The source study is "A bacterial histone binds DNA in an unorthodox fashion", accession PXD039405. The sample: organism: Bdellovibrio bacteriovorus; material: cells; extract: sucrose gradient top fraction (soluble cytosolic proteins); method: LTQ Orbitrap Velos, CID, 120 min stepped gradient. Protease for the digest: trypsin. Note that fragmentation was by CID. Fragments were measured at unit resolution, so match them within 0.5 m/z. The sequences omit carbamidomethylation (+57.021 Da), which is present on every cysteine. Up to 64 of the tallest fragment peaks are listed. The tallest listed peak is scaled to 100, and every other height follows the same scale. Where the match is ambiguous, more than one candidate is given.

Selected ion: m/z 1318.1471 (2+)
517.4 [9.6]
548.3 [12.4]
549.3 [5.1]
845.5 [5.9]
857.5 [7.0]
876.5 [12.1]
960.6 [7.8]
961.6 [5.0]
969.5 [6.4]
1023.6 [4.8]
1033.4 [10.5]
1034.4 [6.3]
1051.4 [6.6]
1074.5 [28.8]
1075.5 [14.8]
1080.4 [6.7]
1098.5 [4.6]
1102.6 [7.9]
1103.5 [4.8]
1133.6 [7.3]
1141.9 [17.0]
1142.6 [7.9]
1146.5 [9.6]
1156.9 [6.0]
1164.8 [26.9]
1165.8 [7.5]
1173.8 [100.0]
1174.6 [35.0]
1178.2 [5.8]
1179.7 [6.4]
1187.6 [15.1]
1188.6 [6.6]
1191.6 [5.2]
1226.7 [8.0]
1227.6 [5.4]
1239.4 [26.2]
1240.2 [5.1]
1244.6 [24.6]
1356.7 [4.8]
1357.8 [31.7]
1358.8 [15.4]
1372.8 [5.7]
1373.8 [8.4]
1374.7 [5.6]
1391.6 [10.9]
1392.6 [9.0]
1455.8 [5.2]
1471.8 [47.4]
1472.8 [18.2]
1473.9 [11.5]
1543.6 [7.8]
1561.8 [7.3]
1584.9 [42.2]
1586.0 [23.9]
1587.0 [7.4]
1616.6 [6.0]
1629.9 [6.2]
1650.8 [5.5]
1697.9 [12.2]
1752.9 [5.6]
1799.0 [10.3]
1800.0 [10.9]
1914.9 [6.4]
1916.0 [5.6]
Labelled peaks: 517.4 y5, 845.5 y8 +QTV, 960.6 y9 +D, 1074.5 y10 +N, 1187.6 y11 +L, 1244.6 y12 +G, 1357.8 y13 +L, 1471.8 y14 +N, 1584.9 y15 +L, 1697.9 y16 +I, 1799.0 y17 +T, 1173.8 y22^2+, 1239.4 y23^2+ +M, 1051.4 b10, 1391.6 b13 +LNL, 1561.8 b15 +GL, 1226.7 y12-18, 1164.8 y22-18^2+, 1033.4 b10-18, 1146.5 b11-18, 1543.6 b15-18, 961.6 y9 M+1, 1034.4 b10-18 M+1, 1075.5 y10 M+1, 1188.6 y11 M+1, 1358.8 y13 M+1, 1392.6 b13 M+1, 1472.8 y14 M+1, 1586.0 y15 M+1, 1800.0 y17 M+1
Top hit: ASMPGM[Oxidation]MDTILNLGLNDQTVEGLAK
P(correct): 0.45
Alternatives: ASMPGMM[Oxidation]DTILNLGLNDQTVEGLAK (prob. 0.45); ASM[Oxidation]PGMMDTILNLGLNDQTVEGLAK (prob. 0.05)
Measured neutral mass: 2634.280 Da